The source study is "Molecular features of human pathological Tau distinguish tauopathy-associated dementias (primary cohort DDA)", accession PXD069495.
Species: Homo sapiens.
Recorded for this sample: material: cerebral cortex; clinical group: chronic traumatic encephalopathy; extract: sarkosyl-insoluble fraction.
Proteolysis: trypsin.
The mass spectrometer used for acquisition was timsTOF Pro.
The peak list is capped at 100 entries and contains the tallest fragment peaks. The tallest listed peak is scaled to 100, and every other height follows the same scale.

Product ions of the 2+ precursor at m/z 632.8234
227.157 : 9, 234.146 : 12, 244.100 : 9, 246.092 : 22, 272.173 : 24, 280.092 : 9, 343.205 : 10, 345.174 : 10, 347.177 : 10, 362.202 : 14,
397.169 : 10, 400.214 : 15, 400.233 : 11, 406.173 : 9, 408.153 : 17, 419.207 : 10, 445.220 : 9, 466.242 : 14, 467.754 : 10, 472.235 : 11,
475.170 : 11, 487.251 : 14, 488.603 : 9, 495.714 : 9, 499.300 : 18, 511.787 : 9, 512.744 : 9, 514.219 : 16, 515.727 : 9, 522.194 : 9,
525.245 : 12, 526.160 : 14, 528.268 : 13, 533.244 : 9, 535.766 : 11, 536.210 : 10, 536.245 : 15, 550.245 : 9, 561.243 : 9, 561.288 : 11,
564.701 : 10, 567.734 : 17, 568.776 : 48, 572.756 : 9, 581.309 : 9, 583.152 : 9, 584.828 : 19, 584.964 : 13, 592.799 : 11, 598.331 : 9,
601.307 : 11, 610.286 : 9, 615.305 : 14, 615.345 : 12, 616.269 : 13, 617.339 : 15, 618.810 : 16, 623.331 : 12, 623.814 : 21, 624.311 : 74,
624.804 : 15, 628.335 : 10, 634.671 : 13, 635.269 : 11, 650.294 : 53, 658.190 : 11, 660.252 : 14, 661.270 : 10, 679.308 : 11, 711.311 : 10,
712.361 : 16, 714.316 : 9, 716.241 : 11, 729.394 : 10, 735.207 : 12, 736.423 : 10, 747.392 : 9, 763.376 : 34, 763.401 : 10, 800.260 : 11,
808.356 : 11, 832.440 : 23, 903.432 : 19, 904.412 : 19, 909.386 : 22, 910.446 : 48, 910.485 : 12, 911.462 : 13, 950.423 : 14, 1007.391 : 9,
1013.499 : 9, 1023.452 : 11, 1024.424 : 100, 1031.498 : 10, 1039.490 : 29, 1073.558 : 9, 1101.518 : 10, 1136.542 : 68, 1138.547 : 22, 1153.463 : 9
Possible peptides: {"KPEFINC[+71.0371]QSK": 0.99}
Mods: propionamide on C7 | Monoisotopic mass: 1263.6282 Da | Intensity explained: 33% | Cleavages seen: 8 of 9 | Taxon: Homo sapiens | Order taken from the database: S9-K10
Ions assigned:
y2	234.146
y3-NH3	345.174
y3	362.202
y4	536.245
y9(2+)	568.776
b5-NH3	598.331
b5	615.345
p-H2O(2+)	623.814
p-NH3(2+)	624.311
y5	650.294
b6-NH3	712.361
b6	729.394
y6	763.376
b7	903.432
y7	910.446
b8-H2O	1013.499
b8	1031.498
y8	1039.490
b9-NH3	1101.518
y9	1136.542